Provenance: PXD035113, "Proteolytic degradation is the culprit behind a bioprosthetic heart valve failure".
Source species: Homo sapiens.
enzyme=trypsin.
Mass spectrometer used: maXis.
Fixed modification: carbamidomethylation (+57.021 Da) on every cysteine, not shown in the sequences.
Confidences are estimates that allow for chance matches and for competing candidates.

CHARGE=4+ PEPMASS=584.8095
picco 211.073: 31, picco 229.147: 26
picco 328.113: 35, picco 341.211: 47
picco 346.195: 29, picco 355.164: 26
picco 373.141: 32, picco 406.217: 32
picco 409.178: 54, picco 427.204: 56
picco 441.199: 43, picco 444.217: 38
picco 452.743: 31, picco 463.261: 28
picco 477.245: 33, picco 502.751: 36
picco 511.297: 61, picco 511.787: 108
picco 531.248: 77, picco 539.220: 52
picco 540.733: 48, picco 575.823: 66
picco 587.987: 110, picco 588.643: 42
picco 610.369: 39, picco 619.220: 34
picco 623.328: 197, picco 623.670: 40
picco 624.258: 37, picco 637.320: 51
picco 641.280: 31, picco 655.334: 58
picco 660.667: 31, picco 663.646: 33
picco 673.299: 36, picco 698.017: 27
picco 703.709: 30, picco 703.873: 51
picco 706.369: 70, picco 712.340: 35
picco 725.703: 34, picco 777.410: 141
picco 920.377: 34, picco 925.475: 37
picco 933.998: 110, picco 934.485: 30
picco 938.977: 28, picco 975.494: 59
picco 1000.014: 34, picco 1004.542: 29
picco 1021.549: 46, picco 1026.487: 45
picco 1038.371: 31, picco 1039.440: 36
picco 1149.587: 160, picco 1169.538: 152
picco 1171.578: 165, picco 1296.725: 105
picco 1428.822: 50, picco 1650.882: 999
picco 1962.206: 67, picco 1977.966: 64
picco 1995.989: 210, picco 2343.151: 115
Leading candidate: INLESEPQEFKPIGTAHNRR (good)
PTMs: none
Elemental formula: C101H162N32O32
Calculated mass: 2335.2033 Da
Precursor mass error: +2.4 ppm
Matched intensity: 41%
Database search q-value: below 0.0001
Measured neutral mass: 2335.209 Da
Order taken from the database: I1-N2, S5-E6, Q8-E9, F10-K11, P12-I13, G14-R20
Annotation:
picco 211.073: 31 "?", picco 229.147: 26 "?"
picco 328.113: 35 "?", picco 341.211: 47 "?"
picco 346.195: 29 "?", picco 355.164: 26 "?"
picco 373.141: 32 "?", picco 406.217: 32 "y7²⁺"
picco 409.178: 54 "?", picco 427.204: 56 "?"
picco 441.199: 43 "?", picco 444.217: 38 "?"
picco 452.743: 31 "?", picco 463.261: 28 "?"
picco 477.245: 33 "?", picco 502.751: 36 "?"
picco 511.297: 61 "?", picco 511.787: 108 "?"
picco 531.248: 77 "?", picco 539.220: 52 "?"
picco 540.733: 48 "?", picco 575.823: 66 "?"
picco 587.987: 110 "?", picco 588.643: 42 "?"
picco 610.369: 39 "?", picco 619.220: 34 "?"
picco 623.328: 197 "?", picco 623.670: 40 "?"
picco 624.258: 37 "?", picco 637.320: 51 "?"
picco 641.280: 31 "?", picco 655.334: 58 "?"
picco 660.667: 31 "?", picco 663.646: 33 "?"
picco 673.299: 36 "?", picco 698.017: 27 "?"
picco 703.709: 30 "y18³⁺", picco 703.873: 51 "?"
picco 706.369: 70 "?", picco 712.340: 35 "?"
picco 725.703: 34 "?", picco 777.410: 141 "y13²⁺"
picco 920.377: 34 "?", picco 925.475: 37 "y16-NH3²⁺"
picco 933.998: 110 "y16²⁺", picco 934.485: 30 "?"
picco 938.977: 28 "?", picco 975.494: 59 "?"
picco 1000.014: 34 "?", picco 1004.542: 29 "y9-NH3"
picco 1021.549: 46 "y9", picco 1026.487: 45 "?"
picco 1038.371: 31 "?", picco 1039.440: 36 "?"
picco 1149.587: 160 "?", picco 1169.538: 152 "b10-H2O"
picco 1171.578: 165 "?", picco 1296.725: 105 "y11"
picco 1428.822: 50 "?", picco 1650.882: 999 "y14"
picco 1962.206: 67 "?", picco 1977.966: 64 "y17-H2O"
picco 1995.989: 210 "y17", picco 2343.151: 115 "?"